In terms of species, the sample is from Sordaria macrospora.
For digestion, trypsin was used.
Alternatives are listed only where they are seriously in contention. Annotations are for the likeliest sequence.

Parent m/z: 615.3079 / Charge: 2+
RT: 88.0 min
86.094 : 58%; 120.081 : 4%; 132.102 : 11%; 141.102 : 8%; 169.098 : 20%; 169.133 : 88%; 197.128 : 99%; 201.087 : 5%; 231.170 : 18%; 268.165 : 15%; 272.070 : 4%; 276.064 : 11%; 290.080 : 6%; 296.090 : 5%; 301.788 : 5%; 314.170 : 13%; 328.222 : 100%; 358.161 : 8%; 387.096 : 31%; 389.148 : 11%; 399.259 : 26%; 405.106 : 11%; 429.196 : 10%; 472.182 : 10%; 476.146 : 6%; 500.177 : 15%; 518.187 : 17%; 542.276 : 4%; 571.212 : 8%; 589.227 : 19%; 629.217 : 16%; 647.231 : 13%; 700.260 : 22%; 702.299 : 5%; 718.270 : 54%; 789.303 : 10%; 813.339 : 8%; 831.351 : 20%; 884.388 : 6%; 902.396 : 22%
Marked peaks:
mz,ion
132.10,y1 +L
231.17,y2 +V
328.22,y3 +P
399.26,y4 +A
290.08,b2 +EC(cam)
405.11,b3 +D
518.19,b4 +L
647.23,b5 +E
718.27,b6 +A
831.35,b7 +I
902.40,b8 +A
272.07,b2-H2O
387.10,b3-H2O
500.18,b4-H2O
629.22,b5-H2O
700.26,b6-H2O
813.34,b7-H2O
141.10,internal-AP-CO
169.10,internal-AP
169.13,internal-PV-CO
197.13,internal-PV
201.09,internal-EA
268.17,internal-APV
276.06,internal-C(cam)D
314.17,internal-LEA
358.16,internal-DLE
389.15,internal-C(cam)DL
429.20,internal-DLEA
86.09,imm(L/I)
Assignment: EC(cam)DLEAIAPVL
Certainty: 0.99
Modified residues: carbamidomethylation on C2
Calculated mass: 1228.6009 Da
Precursor mass error: +0.2 ppm
Cleavages seen: 9 of 10
Protein's organism: Sordaria macrospora
Observed mass: 1228.601 Da